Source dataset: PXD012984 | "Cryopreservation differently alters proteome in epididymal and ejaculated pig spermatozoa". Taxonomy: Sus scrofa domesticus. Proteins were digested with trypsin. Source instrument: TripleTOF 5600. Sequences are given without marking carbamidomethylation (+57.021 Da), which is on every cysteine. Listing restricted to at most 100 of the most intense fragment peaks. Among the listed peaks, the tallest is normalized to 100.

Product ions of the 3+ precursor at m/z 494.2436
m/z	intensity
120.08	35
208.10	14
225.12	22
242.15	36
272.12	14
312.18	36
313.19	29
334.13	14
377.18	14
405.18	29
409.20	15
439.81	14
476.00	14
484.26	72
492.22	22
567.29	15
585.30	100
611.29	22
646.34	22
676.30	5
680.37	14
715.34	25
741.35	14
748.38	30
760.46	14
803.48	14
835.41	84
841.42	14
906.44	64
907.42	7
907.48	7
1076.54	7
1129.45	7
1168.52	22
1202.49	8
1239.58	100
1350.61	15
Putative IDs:
* LQADFASYTATHR, 99%
Modified residues: none
Calculated monoisotopic mass: 1479.7106 Da
Mass error: -1.1 ppm
Backbone bonds with an ion: 8 of 12
Measured neutral mass: 1479.709 Da
Order taken from the database: L1-Q2, D4-F5, A10-T11, H12-R13
Fragment matches: 312.18 is y2; 484.26 is y4; 585.30 is y5; 748.38 is y6; 835.41 is y7; 906.44 is y8; 1168.52 is y10; 1239.58 is y11; 242.15 is b2; 313.19 is b3; 409.20 is y7-H2O^2; 611.29 is y11-H2O^2; 1350.61 is y12-NH3; 225.12 is b2-NH3; 715.34 is b7-H2O; 405.18 is internal ADFA; 120.08 is immonium F